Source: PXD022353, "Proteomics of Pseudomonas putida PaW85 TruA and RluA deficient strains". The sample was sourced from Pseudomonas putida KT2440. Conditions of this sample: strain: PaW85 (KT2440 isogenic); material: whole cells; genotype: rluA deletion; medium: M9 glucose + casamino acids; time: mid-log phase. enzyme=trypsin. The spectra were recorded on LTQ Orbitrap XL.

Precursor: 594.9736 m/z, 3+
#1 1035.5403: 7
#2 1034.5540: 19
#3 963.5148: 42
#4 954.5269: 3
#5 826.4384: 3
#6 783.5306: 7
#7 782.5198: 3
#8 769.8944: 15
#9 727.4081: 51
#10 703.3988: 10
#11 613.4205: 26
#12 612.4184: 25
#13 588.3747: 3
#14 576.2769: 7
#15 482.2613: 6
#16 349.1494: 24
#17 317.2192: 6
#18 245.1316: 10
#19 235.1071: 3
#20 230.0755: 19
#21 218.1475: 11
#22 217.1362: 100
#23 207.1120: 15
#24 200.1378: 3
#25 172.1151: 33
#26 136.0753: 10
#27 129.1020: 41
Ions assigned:
mz,ion
129.10,y1-H2O
136.08,imm. Y
200.14,y2-H2O
217.14,a2
218.15,y2
230.08,internal DN
245.13,b2
317.22,y3
482.26,y9^2
588.37,y6
703.40,y7
769.89,y14^2
826.44,y15^2
963.51,y9
1034.55,y10
ID: MLDNFKAPYDATVVAK [0.99]
Formula: C81H127N19O24S
Calculated mass: 1781.9022 Da
Bonds covered: 8 of 15
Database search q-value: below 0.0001
Source protein: Glutamyl-tRNA(Gln) amidotransferase subunit A (gatA, Q88PB9)
Observed mass: 1781.899 Da